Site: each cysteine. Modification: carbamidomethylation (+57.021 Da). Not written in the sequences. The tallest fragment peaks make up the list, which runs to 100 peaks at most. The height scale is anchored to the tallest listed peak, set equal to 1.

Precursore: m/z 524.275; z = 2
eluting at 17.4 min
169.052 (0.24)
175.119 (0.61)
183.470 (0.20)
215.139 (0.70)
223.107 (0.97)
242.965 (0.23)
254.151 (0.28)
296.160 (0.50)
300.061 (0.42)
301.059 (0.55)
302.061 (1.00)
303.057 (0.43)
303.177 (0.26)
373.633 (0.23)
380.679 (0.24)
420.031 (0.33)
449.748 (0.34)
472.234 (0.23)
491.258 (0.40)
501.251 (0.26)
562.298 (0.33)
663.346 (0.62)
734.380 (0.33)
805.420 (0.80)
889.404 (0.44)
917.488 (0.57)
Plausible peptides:
  EIAATASTQR | 99%
Modified residues: none | Share of listed intensity explained: 39% | Bonds covered: 7 of 9 | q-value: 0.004 | Termini: one end was not made by the enzyme | Stretches of unproven order: E1-I2, S7-T8
Ions assigned: 175.119 y1 | 303.177 y2 | 491.258 y4 | 562.298 y5 | 663.346 y6 | 734.380 y7 | 805.420 y8 | 296.160 b3-H2O | 215.139 a2

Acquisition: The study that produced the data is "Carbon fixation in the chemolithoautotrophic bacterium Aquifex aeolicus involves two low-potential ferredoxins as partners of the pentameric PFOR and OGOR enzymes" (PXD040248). Sample species: Aquifex aeolicus. Conditions of this sample: strain: VF5; material: cells; medium: SME mineral medium with H2/CO2 and thiosulfate; time: late exponential phase; extract: soluble fraction. Digestion: trypsin. The peptide ions were fragmented by HCD; the mass spectrometer was Q Exactive.